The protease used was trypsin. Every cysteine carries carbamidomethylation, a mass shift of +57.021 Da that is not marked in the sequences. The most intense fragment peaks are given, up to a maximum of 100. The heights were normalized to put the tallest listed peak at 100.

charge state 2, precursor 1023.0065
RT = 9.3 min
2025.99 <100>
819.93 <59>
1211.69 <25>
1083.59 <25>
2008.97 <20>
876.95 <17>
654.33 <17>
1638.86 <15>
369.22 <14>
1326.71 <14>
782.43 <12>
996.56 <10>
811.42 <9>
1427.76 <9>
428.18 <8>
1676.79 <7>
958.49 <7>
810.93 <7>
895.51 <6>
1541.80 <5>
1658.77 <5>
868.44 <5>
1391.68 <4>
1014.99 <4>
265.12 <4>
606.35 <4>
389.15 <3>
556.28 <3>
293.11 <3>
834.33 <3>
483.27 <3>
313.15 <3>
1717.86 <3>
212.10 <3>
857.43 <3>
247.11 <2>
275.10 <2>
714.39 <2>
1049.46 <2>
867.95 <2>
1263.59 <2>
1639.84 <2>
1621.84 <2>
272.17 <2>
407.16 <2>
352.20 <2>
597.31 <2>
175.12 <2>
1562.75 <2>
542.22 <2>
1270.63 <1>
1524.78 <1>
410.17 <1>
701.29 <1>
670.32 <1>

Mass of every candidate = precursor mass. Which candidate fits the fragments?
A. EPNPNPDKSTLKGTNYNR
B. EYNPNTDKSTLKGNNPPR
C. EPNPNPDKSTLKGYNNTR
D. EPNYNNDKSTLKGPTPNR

B - EYNPNTDKSTLKGNNPPR. Per candidate, the matched b and y ions number 2 for A, 28 for B, 2 for C and 5 for D.

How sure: confident
Fragment annotation:
175.12	y1
212.10	internal NP
265.12	a2
272.17	y2
275.10	b2-H2O
293.11	b2
313.15	internal PNT
352.20	y3-NH3
369.22	y3
389.15	b3-H2O
407.16	b3
428.18	internal PNTD
483.27	y4
556.28	internal PNTDK
597.31	y5
606.35	y11^2+
654.33	y6
701.29	b6-H2O
714.39	y13^2+
782.43	y7
810.93	y15-H2O^2+
811.42	y15-NH3^2+
819.93	y15^2+
834.33	b7
867.95	y16-H2O^2+
868.44	y16-NH3^2+
876.95	y16^2+
895.51	y8
958.49	y17^2+
996.56	y9
1049.46	b9
1083.59	y10
1211.69	y11
1263.59	b11
1326.71	y12
1391.68	b12
1427.76	y13
1524.78	y14-NH3
1541.80	y14
1562.75	b14
1621.84	y15-NH3
1638.86	y15
1658.77	b15-H2O
1676.79	b15